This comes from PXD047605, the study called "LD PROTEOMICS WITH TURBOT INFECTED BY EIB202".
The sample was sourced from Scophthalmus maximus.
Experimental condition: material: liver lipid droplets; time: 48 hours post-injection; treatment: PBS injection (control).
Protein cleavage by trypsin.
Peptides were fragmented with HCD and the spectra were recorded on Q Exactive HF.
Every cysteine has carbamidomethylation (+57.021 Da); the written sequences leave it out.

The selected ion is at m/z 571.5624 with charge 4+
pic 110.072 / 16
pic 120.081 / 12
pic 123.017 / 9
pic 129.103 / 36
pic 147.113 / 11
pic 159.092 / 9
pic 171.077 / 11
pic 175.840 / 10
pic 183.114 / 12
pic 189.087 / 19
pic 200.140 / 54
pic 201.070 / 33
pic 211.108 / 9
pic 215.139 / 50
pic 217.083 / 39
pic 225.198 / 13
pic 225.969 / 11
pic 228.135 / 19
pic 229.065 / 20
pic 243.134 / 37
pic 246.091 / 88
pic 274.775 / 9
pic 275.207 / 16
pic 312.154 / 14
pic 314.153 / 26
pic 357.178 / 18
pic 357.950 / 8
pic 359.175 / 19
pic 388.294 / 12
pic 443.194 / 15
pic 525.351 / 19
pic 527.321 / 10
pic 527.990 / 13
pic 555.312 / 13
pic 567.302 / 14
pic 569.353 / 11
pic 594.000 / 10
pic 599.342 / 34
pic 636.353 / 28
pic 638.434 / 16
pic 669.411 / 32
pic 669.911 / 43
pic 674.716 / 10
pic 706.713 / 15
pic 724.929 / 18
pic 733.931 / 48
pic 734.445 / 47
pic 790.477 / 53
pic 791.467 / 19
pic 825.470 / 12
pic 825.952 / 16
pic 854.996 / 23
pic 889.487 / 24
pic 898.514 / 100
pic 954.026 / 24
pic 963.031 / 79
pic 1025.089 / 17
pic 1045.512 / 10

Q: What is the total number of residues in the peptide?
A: It has 19 residues.

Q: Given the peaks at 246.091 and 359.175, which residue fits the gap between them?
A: The residue matching the gap of 113.084 is leucine or isoleucine (L/I), residue mass 113.084.

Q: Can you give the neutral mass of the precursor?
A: (m/z − 1.00728) × 4 = 2282.220 Da.

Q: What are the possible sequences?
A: MNLESEIESLKEELIHLKK
Confidence in the match: near certain

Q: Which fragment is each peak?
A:
110.072  H immonium
129.103  y1-H2O
147.113  y1
189.087  internal ES-CO
200.140  internal NL-CO
215.139  internal LE-CO
217.083  internal ES
228.135  internal NL
229.065  b2-NH3
243.134  internal LE
246.091  b2
275.207  y2
357.178  internal NLE
359.175  b3
388.294  y3
525.351  y4
527.321  y13+++
567.302  prec-NH3++++
569.353  y9++
599.342  y15+++
638.434  y5
669.411  y11++
669.911  y11++ M+1
724.929  y12-H2O++
733.931  y12++
790.477  y13++
854.996  y14++
898.514  y15++
954.026  y16-H2O++
963.031  y16++

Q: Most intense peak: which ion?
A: That peak, m/z 898.514, is y15++: the last 15 residues (SEIESLKEELIHLKK), charge 2+.

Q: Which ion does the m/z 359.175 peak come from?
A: The signal at m/z 359.175 corresponds to b3, namely the first 3 residues (MNL), charge 1+.